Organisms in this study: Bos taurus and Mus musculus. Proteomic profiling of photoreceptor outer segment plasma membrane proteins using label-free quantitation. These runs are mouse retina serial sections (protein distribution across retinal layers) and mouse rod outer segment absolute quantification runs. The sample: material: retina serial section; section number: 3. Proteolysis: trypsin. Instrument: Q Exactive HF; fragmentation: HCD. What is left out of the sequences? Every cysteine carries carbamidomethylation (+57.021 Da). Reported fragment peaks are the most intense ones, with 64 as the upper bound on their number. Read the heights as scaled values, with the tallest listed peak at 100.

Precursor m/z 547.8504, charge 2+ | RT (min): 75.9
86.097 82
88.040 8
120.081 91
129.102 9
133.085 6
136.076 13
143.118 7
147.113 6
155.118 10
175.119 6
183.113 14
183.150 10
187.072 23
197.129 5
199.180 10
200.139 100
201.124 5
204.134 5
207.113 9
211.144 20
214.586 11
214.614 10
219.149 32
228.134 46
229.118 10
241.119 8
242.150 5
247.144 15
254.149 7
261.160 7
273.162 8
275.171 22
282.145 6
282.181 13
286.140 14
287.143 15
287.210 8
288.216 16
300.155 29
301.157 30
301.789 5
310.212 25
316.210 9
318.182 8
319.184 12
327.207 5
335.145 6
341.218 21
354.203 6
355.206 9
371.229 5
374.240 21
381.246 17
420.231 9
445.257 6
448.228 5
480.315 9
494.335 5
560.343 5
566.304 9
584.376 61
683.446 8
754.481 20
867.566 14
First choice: NLLAVPIVAGK
Reliability: high
Close rivals: none found
Molecular formula: C51H91N13O13
Calculated monoisotopic mass: 1093.6859 Da
Precursor mass error: +0.3 ppm
Matched intensity: 44%
Protein's organism: Mus musculus
Observed mass: 1093.686 Da
Residues the ladder does not order: N1-L2, P6-I7
Marked peaks: 86.097 L/I immonium | 129.102 y_1-18 | 147.113 y_1 | 200.139 a_2 | 204.134 y_2 | 228.134 b_2 | 275.171 y_3 | 310.212 VPI internal | 341.218 b_3 | 374.240 y_4 | 381.246 LAVP internal | 584.376 y_6 | 683.446 y_7 | 754.481 y_8 | 867.566 y_9